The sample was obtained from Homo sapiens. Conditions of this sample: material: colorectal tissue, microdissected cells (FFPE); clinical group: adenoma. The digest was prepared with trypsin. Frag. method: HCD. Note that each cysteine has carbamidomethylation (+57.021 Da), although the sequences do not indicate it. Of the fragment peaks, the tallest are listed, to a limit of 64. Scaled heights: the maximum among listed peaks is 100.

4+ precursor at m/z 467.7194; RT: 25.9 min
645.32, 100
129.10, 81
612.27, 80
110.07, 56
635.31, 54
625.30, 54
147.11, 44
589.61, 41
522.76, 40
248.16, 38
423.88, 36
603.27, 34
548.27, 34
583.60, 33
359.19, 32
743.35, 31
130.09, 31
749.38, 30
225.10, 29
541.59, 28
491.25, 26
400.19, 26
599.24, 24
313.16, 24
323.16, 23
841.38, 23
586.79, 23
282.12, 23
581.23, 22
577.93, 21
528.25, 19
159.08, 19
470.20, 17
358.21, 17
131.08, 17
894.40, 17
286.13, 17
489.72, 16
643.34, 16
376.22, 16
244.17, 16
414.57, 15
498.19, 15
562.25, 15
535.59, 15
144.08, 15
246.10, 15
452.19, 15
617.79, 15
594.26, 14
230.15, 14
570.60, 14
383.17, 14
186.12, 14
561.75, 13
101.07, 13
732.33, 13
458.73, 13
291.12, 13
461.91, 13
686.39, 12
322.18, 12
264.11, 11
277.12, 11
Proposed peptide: TGSHSEPQARGDPGDQTK (99%)
Modifications: none; Calculated mass: 1866.8456 Da; Intensity explained: 73%; Neutral mass: 1866.848 Da
Ions assigned: 101.07 (Imm-Q) | 110.07 (Imm-H) | 129.10 (y1-H2O) | 130.09 (y1-NH3) | 131.08 (a2) | 147.11 (y1) | 159.08 (b2) | 225.10 (int. SH) | 230.15 (y2-H2O) | 248.16 (y2) | 264.11 (int. GSH-H2O) | 282.12 (int. GSH) | 291.12 (b6-H2O++) | 323.16 (y6++) | 358.21 (y3-H2O) | 359.19 (y3-NH3) | 376.22 (y3) | 383.17 (b4) | 400.19 (int. ARGD) | 423.88 (y12+++) | 452.19 (b5-H2O) | 470.20 (b5) | 491.25 (y4) | 522.76 (y10++) | 541.59 (y15+++) | 548.27 (y5) | 570.60 (y16+++) | 581.23 (b6-H2O) | 586.79 (y11++) | 589.61 (y17+++) | 599.24 (b6) | 603.27 (b12-H2O++) | 612.27 (b12++) | 625.30 (int. PQARGD) | 635.31 (y12++) | 645.32 (y6) | 743.35 (y14++)